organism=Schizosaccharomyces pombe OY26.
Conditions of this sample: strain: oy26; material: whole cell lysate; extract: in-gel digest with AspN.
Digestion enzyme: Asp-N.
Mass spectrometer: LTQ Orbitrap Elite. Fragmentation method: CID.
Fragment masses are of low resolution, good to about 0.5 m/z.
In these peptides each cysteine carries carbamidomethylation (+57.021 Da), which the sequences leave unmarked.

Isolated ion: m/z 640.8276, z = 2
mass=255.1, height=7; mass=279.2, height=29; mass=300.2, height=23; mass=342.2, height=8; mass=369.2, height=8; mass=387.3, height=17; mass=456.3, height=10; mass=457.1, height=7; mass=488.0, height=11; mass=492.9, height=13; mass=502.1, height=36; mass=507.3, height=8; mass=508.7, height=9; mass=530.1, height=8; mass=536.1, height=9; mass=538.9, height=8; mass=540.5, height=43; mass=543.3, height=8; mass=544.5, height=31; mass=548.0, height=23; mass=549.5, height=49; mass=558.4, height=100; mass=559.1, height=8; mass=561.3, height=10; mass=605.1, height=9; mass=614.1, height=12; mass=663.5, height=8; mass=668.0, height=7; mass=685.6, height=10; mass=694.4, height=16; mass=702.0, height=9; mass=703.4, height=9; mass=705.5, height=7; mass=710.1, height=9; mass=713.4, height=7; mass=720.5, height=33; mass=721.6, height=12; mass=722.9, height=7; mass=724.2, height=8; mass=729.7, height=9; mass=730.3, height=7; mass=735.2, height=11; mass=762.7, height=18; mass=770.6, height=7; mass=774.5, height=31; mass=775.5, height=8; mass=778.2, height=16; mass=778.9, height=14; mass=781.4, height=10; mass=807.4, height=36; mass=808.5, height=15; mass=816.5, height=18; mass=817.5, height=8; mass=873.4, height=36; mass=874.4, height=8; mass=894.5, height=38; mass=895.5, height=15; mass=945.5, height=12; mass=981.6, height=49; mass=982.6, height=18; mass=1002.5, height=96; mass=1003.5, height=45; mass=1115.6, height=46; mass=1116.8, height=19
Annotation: 279.2 y2+, 507.3 y4+, 663.5 y5+, 720.5 y6+, 807.4 y7+, 894.5 y8+, 981.6 y9+, 548.0 y10++, 300.2 b3+, 387.3 b4+, 561.3 b6+, 873.4 b9+, 1002.5 b10+, 1115.6 b11+, 558.4 b11++, 703.4 y6-NH3+, 369.2 b4-H2O+, 456.3 b5-H2O+, 543.3 b6-H2O+, 721.6 y6+ isotope, 808.5 y7+ isotope, 874.4 b9+ isotope, 895.5 y8+ isotope, 982.6 y9+ isotope, 1003.5 b10+ isotope
Best hit: DALSSSGRVELF
Assignment confidence: secure
Alternative assignments: nothing close
Formula: C55H89N15O20
Error: -0.1 ppm
Share of listed intensity explained: 57%
Precursor neutral mass: 1279.641 Da